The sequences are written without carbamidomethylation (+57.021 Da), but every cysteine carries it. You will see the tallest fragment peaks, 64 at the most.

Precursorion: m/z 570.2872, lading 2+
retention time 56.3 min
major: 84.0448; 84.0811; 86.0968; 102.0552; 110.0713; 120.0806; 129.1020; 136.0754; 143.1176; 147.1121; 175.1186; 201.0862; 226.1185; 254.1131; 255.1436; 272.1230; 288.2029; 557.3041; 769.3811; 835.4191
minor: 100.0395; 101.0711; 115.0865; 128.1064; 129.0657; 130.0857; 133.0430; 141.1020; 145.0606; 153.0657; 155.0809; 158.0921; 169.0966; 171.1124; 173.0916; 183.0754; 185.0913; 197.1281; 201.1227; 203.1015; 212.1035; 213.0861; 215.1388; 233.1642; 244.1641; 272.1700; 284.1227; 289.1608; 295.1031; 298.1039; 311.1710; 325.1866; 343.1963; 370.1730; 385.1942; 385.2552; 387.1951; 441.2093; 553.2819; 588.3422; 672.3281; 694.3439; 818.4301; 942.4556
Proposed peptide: EAAVPDAVPDR 0.99
Modified residues: none
Mass error: -1.8 ppm
Matched intensity: 41%
Backbone bonds with an ion: 7 of 10
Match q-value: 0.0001
Species: Mus musculus
Fragment ions:
84.0448 → imm E-18
102.0552 → a1
158.0921 → y1-17
173.0916 → a2
175.1186 → y1
183.0754 → b2-18
201.0862 → b2
254.1131 → b3-18
272.1230 → b3
284.1227 → int. PDA
370.1730 → y3-17
385.1942 → y7(2+)
387.1951 → y3
557.3041 → y5
672.3281 → y6
769.3811 → y7

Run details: Sample source (organism): Mus musculus. The sample: material: whole brain lysate immunoprecipitate; treatment: anti-Gαo IP, GTPγS; dose: 100 µM nucleotide; extract: gel plug in-gel tryptic digest. Proteins were subjected to digestion with trypsin. Instrument | Q Exactive Plus.